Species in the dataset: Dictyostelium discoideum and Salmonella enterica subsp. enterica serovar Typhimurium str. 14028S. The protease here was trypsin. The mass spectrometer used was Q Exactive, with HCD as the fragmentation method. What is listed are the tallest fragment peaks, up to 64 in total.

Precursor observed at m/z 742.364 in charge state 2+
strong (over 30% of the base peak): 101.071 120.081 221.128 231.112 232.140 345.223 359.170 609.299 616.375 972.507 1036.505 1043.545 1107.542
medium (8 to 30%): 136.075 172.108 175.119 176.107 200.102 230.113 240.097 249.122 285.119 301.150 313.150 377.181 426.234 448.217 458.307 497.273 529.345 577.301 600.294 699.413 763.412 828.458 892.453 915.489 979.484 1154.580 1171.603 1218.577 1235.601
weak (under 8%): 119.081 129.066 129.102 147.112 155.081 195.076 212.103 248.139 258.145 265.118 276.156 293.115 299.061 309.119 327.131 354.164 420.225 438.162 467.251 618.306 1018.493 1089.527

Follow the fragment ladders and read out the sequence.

The neutral mass is 1482.713 Da for the 2+ precursor at m/z 742.364.

Starting from water plus a proton (19.018), the y series reads from the C-terminus:
y1 175.119: +156.101 = R
y2 232.140: +57.021 = G
y3 345.223: +113.083 = L/I
y4 458.307: +113.084 = L/I
y5 529.345: +71.038 = A
y6 616.375: +87.030 = S
y7 763.412: +147.037 = M(+15.99)
y8 892.453: +129.041 = E
y9 979.484: +87.031 = S
y10 1036.505: +57.021 = G
y11 1107.542: +71.037 = A
y12 1235.601: +128.059 = Q
From the final y ion to the whole peptide (MH+): 248.12 = possibly F + T (order not shown)

b series read N-terminus first; origin at a proton (1.007):
b2 249.122: +248.115 = possibly F + T (order not shown)
b3 377.181: +128.059 = Q
b4 448.217: +71.036 = A

That gives {248.115}QAGSEM[Oxidation]SALLGR; these steps do not settle the rest. L = Leu or Ile.

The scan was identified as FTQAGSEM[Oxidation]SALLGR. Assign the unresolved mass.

248.115 Da is FT, whose residues add up to 248.116.
Its calculated mass is 1482.714 Da, and the precursor gives 1482.713.

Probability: 99%
Peak assignments: 101.07 is imm(Q), 120.08 is imm(F), 129.07 is internal AG, 172.11 is internal QA-CO, 175.12 is y1, 200.10 is internal QA, 212.10 is internal TQ-H2O, 221.13 is a2, 230.11 is internal TQ, 231.11 is b2-H2O, 232.14 is y2, 249.12 is b2, 301.15 is internal TQA, 345.22 is y3, 359.17 is b3-H2O, 377.18 is b3, 420.23 is a4, 448.22 is b4, 458.31 is y4, 529.35 is y5, 609.30 is y12-H2O 2+, 616.38 is y6, 618.31 is y12 2+, 699.41 is y7-CH4SO, 763.41 is y7, 828.46 is y8-CH4SO, 892.45 is y8, 915.49 is y9-CH4SO, 972.51 is y10-CH4SO, 979.48 is y9, 1018.49 is y10-H2O, 1036.51 is y10, 1043.55 is y11-CH4SO, 1089.53 is y11-H2O, 1107.54 is y11, 1171.60 is y12-CH4SO, 1218.58 is y12-NH3, 1235.60 is y12